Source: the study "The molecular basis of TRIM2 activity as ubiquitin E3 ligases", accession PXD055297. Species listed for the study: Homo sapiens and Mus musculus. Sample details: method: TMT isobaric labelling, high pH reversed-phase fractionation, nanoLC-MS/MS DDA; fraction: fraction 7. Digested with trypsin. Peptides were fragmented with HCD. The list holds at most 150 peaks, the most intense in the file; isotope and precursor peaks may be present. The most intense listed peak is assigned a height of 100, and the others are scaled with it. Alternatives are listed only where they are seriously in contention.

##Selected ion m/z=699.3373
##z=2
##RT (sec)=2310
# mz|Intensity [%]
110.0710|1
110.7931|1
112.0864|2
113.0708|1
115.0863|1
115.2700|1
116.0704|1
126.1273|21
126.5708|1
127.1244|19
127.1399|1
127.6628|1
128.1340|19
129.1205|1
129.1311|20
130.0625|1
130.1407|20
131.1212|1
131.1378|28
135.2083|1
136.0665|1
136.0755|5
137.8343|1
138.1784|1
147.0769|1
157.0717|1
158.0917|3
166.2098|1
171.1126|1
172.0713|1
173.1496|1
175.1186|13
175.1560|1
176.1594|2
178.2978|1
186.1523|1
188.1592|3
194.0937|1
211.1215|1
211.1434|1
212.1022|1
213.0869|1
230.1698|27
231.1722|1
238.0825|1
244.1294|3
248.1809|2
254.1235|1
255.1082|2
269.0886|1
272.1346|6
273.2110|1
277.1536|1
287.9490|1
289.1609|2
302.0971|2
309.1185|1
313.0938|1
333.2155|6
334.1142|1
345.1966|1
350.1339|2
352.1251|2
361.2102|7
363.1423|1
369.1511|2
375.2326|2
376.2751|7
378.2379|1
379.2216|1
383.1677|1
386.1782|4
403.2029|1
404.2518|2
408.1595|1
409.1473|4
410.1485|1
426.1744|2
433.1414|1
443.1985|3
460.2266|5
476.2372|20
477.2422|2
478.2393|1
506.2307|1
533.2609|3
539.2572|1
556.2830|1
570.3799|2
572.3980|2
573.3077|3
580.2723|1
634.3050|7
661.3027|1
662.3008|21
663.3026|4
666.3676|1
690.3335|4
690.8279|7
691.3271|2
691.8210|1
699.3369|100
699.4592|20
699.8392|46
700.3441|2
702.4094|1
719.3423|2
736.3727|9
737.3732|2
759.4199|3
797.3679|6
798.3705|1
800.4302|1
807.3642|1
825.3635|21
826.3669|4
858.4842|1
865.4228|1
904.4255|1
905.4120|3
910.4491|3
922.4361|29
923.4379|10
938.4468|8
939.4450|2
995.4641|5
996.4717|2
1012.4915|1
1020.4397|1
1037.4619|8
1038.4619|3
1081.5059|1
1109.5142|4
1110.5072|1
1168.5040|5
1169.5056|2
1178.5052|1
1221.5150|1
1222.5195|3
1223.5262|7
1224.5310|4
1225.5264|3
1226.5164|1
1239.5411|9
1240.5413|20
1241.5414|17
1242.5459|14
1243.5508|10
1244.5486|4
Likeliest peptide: (tmt)-MDGEYLGNNR (confidence 0.99)
Modifications: a TMT 6/10/11-plex tag on the N-terminus
Formula: C55[13C]4H93N16[15N]O20S
Calculated monoisotopic mass: 1396.6608 Da
Mass error: -0.5 ppm
Share of listed intensity explained: 73%
Bond coverage: 9 of 9
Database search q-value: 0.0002
Measured neutral mass: 1396.660 Da
Peak annotations: 112.0864 (Imm-R-NH3); 126.1273 (reporter); 127.1244 (reporter); 127.1399 (reporter); 128.1340 (reporter); 129.1311 (reporter); 130.1407 (reporter); 131.1378 (reporter); 136.0755 (Imm-Y); 158.0917 (y1-NH3); 171.1126 (int. LG); 172.0713 (int. GN); 175.1186 (y1); 230.1698 (cleaved tag); 231.1722 (cleaved tag M+1); 272.1346 (y2-NH3); 277.1536 (int. YL); 289.1609 (y2); 302.0971 (int. DGE); 333.2155 (a1); 350.1339 (int. GEY); 361.2102 (b1); 386.1782 (y3-NH3); 403.2029 (y3); 443.1985 (y4-NH3); 460.2266 (y4); 476.2372 (b2); 477.2422 (b2 M+1); 533.2609 (b3); 556.2830 (y5-NH3); 573.3077 (y5); 634.3050 (a4); 662.3008 (b4); 663.3026 (b4 M+1); 690.3335 (prec-H2O++); 690.8279 (prec-NH3++); 691.3271 (prec-NH3++ M+1); 699.3369 (prec++); 699.8392 (prec++ M+1); 700.3441 (prec++ M+2); 719.3423 (y6-NH3); 736.3727 (y6); 737.3732 (y6 M+1); 797.3679 (a5); 798.3705 (a5 M+1); 825.3635 (b5); 826.3669 (b5 M+1); 865.4228 (y7); 904.4255 (y8-H2O); 905.4120 (y8-NH3); 910.4491 (a6); 922.4361 (y8); 923.4379 (y8 M+1); 938.4468 (b6); 939.4450 (b6 M+1); 995.4641 (b7); 996.4717 (b7 M+1); 1020.4397 (y9-NH3); 1037.4619 (y9); 1038.4619 (y9 M+1); 1109.5142 (b8)